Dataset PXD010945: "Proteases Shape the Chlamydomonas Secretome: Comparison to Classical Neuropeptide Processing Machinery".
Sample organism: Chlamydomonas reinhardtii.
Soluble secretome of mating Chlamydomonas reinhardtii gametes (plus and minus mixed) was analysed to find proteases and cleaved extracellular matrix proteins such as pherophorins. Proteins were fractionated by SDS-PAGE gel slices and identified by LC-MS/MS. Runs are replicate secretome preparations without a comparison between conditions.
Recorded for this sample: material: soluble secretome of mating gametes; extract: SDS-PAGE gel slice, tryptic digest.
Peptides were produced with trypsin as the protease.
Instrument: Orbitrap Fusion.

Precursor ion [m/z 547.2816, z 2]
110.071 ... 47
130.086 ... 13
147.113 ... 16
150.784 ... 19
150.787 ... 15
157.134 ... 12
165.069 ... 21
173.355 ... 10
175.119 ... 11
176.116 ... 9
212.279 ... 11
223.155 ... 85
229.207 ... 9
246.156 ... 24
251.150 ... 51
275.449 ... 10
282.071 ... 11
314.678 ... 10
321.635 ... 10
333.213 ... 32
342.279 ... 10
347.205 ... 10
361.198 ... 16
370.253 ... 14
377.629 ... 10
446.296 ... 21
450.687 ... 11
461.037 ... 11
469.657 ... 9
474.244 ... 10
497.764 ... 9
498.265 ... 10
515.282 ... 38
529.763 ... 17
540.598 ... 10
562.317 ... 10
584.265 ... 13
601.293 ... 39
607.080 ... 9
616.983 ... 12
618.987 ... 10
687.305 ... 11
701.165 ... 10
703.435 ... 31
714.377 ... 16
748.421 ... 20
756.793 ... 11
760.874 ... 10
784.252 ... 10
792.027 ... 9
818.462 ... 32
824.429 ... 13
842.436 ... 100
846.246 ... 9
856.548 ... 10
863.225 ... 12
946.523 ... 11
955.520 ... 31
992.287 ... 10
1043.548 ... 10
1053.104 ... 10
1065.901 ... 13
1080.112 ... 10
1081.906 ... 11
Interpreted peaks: 147.113: y1; 333.213: y3; 446.296: y4; 703.435: y7; 818.462: y8; 946.523: y9; 130.086: y1-NH3; 584.265: b6-CH4SO; 515.282: parent-CH4SO^2
Ranking:
1. M(ox)QDSAVLSVK, probable, 90%
Mods: oxidation on M1
Theoretical neutral mass: 1092.5485 Da
Precursor mass error: +0.1 ppm
Backbone bonds with an ion: 6 of 9
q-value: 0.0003
From protein: Uncharacterized protein (CHLRE_12g522450v5, A8J5T5)
Precursor neutral mass: 1092.549 Da